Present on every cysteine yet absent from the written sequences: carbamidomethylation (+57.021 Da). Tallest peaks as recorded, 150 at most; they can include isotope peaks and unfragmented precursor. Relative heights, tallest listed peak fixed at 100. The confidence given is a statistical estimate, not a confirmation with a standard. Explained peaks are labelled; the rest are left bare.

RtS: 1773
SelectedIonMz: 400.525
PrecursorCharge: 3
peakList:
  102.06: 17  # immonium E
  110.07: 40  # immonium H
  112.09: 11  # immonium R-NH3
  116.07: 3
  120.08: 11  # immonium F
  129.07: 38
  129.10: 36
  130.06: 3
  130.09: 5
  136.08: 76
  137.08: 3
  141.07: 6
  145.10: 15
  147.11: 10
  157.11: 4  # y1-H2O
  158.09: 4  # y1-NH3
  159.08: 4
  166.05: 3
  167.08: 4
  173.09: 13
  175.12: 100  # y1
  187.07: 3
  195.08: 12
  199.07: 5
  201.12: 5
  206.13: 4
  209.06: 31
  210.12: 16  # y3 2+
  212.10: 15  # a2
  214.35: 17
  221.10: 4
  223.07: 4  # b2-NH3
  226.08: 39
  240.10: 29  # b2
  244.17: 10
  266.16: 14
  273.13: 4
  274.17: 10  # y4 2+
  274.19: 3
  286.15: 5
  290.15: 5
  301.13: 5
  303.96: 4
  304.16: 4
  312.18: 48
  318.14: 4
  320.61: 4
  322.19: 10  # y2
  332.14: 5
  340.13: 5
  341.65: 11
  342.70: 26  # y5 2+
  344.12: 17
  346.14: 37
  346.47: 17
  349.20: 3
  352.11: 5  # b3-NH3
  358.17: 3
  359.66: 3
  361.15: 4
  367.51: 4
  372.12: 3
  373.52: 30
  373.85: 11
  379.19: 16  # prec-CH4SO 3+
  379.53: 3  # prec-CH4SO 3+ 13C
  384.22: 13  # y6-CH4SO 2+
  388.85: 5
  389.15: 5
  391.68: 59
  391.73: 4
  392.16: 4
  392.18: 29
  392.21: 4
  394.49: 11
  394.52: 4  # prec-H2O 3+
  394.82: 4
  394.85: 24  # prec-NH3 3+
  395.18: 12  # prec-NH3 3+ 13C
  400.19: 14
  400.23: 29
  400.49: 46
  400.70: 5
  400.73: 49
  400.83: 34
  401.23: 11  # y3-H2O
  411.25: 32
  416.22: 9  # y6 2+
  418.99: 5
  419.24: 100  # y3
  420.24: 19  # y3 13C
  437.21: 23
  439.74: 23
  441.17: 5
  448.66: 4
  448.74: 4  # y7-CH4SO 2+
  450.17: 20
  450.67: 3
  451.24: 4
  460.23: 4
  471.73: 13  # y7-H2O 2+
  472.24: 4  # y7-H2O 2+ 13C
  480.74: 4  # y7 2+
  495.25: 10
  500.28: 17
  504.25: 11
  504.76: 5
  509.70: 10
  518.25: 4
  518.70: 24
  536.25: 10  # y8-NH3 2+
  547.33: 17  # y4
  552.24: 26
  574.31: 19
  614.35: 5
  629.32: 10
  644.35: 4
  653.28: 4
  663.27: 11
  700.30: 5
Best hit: [Gln->pyro-Glu]-QQEM[Oxidation]HKPFR (99%)
Modified residues: cyclisation to pyroglutamate on the N-terminus and oxidation on M4
Theoretical neutral mass: 1198.5553 Da
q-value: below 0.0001
Source protein: Rho GTPase-activating protein 21 (Arhgap21, Q6DFV3)
Location: 541-549
Taxon: Mus musculus

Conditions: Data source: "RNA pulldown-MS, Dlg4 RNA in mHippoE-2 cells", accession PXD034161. Taxonomy: Mus musculus. Experimental condition: strain: mHippoE-2; material: hippocampal cell line lysate; extract: RNA pulldown, streptavidin-agarose, biotin elution. The peptides result from digestion with trypsin. MS used: Q Exactive HF.